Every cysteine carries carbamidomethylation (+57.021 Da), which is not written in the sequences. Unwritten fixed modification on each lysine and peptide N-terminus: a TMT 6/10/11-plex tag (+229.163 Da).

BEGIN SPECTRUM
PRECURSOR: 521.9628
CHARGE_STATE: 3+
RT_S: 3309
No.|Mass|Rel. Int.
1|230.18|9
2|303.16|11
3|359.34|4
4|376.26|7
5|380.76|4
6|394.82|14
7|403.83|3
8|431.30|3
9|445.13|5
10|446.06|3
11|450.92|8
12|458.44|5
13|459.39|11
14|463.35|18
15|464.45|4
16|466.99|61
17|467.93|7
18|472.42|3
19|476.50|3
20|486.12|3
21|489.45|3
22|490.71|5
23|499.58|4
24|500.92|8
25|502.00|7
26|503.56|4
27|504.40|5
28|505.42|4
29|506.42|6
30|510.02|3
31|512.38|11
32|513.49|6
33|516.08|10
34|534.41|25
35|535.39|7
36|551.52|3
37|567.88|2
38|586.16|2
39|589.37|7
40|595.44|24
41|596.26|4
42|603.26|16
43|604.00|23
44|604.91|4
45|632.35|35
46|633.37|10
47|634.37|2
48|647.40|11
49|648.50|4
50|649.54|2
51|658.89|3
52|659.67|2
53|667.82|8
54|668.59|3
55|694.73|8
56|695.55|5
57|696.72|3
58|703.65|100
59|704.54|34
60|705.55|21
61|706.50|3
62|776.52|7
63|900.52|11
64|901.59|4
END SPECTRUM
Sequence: EASDREIASK, probability 99%
Mods: only the fixed ones
Monoisotopic mass: 1562.8670 Da
Taxon: Synechococcus elongatus
Order not fixed by the main ion series: S3-D4
Peak assignments: 376.26 = y1 | 394.82 = b5^2 | 459.39 = b6^2 | 463.35 = y2 | 464.45 = y2 M+1 | 466.99 = y6^2 | 534.41 = y3 | 535.39 = y3 M+1 | 567.88 = y8^2 | 603.26 = y9^2 | 632.35 = b4 | 633.37 = b4 M+1 | 647.40 = y4 | 648.50 = y4 M+1 | 776.52 = y5

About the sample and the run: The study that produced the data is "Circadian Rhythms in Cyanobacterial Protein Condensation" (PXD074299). The sample comes from Synechococcus elongatus PCC 7942 = FACHB-805. Recorded for this sample: strain: PCC 7942; time: dawn; extract: insoluble pellet fraction. The protein sample was treated with trypsin for digestion. The spectra come from Orbitrap Fusion Lumos, and fragmentation was by CID. Fragment tolerance: 0.5 m/z.